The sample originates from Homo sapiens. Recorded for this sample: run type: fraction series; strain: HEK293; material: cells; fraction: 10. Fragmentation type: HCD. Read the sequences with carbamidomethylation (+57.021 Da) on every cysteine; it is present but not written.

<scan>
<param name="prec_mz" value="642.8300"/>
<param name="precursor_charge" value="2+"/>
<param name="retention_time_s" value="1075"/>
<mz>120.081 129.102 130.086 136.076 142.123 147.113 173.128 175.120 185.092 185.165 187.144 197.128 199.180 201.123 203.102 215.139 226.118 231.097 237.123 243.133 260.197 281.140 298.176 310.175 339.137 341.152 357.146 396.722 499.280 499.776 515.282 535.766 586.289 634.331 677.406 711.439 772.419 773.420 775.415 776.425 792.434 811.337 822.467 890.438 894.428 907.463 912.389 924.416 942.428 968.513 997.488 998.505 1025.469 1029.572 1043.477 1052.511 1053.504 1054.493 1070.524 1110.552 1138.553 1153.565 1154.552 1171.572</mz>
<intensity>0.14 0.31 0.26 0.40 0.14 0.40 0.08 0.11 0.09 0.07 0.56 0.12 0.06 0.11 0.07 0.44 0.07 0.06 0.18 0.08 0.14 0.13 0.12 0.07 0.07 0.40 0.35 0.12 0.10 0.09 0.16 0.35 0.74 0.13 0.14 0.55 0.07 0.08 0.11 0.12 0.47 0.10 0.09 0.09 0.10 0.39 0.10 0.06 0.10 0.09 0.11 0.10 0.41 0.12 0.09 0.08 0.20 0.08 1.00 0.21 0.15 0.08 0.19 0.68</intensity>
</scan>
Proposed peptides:
- ITYDDRFNLK | 99%
Elemental formula: C58H89N15O18
Monoisotopic mass: 1283.6510 Da
Bonds covered: 7 of 9
From protein: Probable ATP-dependent RNA helicase DDX6 (DDX6, P26196)
Neutral mass: 1283.645 Da
Order not shown by the fragments: R6-N8
Peak annotations: 120.081 imm(F), 129.102 y1-H2O, 130.086 y1-NH3, 136.076 imm(Y), 147.113 y1, 187.144 a2, 197.128 b2-H2O, 215.139 b2, 260.197 y2, 396.722 y6²⁺, 535.766 y8²⁺, 586.289 y9²⁺, 677.406 y5, 775.415 y6-NH3, 792.434 y6, 890.438 y7-NH3, 907.463 y7, 1025.469 b8, 1052.511 y8-H2O, 1053.504 y8-NH3, 1070.524 y8, 1110.552 a9, 1138.553 b9, 1153.565 y9-H2O, 1154.552 y9-NH3, 1171.572 y9